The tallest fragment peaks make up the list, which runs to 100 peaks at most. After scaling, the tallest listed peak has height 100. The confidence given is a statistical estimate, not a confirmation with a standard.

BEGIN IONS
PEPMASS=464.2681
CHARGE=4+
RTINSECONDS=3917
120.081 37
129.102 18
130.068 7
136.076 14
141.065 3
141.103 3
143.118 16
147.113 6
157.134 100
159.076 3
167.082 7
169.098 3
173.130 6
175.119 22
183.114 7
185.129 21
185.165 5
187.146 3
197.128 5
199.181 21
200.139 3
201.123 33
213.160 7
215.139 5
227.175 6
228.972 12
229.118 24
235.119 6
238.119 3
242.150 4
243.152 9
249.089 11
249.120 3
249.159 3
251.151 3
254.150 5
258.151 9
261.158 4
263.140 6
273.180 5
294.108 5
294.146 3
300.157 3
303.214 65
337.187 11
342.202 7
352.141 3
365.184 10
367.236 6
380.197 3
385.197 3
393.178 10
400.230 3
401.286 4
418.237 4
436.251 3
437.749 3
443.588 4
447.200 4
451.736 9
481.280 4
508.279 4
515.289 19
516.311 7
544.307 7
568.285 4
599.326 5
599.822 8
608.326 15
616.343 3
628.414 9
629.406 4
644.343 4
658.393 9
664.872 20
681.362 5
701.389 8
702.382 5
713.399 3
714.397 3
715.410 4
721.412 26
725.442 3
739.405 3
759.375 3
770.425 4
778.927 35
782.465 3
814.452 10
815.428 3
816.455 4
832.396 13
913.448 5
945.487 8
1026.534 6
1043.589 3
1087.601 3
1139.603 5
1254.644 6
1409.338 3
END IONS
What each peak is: a2+ 157.134, y1+ 175.119, b2+ 185.129, y4++ 258.151, y2+ 303.214, y3-H2O+ 400.230, y3+ 418.237, y4+ 515.289, y5+ 644.343, y12++ 714.397, y13-NH3++ 770.425, y13++ 778.927, y7+ 832.396, y8+ 945.487
Plausible peptides:
1. AIIELLQKLGMEPDKR 99%
Elemental formula: C82H144N22O24S
Monoisotopic mass: 1853.0445 Da
Explained intensity: 33%
Bonds covered: 10 of 15
Residues the ladder does not order: A1-I2, L5-K8, G10-M11

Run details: enzyme=trypsin. Precursors were fragmented using HCD; instrument: Orbitrap Exploris 480.